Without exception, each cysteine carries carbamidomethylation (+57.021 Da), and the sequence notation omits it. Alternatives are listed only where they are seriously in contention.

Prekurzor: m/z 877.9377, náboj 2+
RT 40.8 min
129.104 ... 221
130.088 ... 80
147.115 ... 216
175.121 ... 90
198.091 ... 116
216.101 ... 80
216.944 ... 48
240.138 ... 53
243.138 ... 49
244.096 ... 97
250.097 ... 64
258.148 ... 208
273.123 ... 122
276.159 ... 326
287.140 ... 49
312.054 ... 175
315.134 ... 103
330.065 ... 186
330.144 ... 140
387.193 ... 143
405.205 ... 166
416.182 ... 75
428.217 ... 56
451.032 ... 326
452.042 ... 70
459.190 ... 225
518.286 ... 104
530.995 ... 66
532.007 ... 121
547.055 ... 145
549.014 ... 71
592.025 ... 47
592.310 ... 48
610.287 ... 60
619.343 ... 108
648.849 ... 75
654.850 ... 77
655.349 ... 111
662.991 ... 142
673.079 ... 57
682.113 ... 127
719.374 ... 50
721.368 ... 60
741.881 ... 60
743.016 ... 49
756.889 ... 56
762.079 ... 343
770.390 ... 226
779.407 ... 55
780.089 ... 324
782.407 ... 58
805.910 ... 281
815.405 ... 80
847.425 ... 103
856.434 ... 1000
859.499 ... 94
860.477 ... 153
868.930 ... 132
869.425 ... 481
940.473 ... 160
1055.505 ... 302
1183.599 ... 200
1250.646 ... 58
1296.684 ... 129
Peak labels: parent-NH3++ 869.43, y2+ 276.16, y9+ 1055.51, y15++ 805.91, y14++ 770.39, b5+ 459.19, y1-H2O+ 129.10, y1+ 147.12, y2-H2O+ 258.15, y10+ 1183.60, y3+ 405.21, y8+ 940.47, y3-H2O+ 387.19, b4+ 330.14, parent-H2O++ 868.93, y11+ 1296.68, b3+ 273.12, b2-H2O+ 198.09, y5+ 619.34, y4+ 518.29, internal-AGGE 315.13, internal-GGE 244.10, y1-NH3+ 130.09, b8+ 815.41, b2+ 216.10, y11++ 648.85, b12-H2O++ 610.29, y13++ 741.88, y6+ 782.41, internal-EL 243.14
Call: (+43.01)-TAGGELKDGTYTLEEK
Probability: 90%
PTMs: carbamylation on the N-terminus
Chemical formula: C74H119N19O30
Theoretical neutral mass: 1753.8370 Da
Precursor mass error: +13.6 ppm
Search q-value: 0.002
Measured neutral mass: 1753.861 Da
Order not shown by the fragments: G9-T10

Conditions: Sample conditions: material: bacterial cells; medium: meat simulation medium; time: exponential growth phase. Digestion protease: trypsin. Instrument: Q Exactive HF-X (fragmentation by HCD).